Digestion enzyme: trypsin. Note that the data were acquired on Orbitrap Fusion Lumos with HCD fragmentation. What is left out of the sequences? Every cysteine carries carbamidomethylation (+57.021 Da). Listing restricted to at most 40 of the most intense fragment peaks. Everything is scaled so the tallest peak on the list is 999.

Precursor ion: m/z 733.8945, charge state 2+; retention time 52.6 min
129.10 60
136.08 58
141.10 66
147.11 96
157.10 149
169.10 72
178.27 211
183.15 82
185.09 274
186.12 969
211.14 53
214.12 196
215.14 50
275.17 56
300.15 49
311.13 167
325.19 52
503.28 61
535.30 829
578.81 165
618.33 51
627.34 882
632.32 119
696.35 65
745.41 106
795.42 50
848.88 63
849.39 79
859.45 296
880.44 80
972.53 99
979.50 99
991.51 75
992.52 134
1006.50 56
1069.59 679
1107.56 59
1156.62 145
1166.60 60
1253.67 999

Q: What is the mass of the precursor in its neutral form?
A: (m/z − 1.00728) × 2 = 1465.774 Da.

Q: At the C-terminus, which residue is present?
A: K (lysine).

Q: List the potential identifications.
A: NVPSPLNLEEVQK 99%

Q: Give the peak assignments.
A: y1-H2O 129.10, y1 147.11, internal-PS-CO 157.10, internal-PL-CO 183.15, internal-PS 185.09, a2 186.12, internal-PL 211.14, b2 214.12, y2 275.17, internal-PLN 325.19, y4 503.28, y9²⁺ 535.30, y10²⁺ 578.81, y11-H2O²⁺ 618.33, y11²⁺ 627.34, y5 632.32, y6 745.41, y7 859.45, y8 972.53, y9 1069.59, y10 1156.62, y11 1253.67

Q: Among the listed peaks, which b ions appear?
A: b2.